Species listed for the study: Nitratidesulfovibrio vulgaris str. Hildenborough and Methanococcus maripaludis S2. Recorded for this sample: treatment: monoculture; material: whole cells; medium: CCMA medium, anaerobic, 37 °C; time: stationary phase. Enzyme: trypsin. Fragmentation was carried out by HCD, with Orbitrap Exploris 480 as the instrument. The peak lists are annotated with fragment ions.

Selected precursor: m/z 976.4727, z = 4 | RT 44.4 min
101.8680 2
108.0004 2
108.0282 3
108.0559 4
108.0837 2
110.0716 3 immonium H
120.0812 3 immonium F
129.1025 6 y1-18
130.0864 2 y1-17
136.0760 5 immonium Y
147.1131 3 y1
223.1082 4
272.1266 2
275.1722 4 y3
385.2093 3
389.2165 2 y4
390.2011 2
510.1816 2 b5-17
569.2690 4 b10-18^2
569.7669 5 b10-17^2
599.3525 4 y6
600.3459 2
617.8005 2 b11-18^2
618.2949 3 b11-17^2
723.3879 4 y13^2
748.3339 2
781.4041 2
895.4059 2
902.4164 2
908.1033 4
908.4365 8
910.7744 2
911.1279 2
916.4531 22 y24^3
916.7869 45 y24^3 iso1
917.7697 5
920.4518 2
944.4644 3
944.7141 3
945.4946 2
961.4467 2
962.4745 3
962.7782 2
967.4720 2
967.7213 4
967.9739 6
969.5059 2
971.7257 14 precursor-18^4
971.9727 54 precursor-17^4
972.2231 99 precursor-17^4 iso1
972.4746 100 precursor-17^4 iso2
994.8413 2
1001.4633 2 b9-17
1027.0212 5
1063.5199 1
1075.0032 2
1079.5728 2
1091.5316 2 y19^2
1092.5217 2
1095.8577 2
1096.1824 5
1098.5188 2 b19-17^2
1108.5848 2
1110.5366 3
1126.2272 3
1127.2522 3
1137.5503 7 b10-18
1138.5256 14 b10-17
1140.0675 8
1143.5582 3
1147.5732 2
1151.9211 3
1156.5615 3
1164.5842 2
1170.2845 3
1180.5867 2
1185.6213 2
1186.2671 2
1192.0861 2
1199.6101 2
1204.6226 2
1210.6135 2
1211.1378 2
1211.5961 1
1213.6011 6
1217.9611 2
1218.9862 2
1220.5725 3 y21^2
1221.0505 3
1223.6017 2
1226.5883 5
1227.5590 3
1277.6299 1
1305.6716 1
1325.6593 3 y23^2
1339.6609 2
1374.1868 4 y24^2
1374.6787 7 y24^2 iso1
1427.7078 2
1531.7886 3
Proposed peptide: QPGEDYKTVHPPLEEMDFVEDYARDLVEPLNGAK selected as M+1 [less likely, 35%]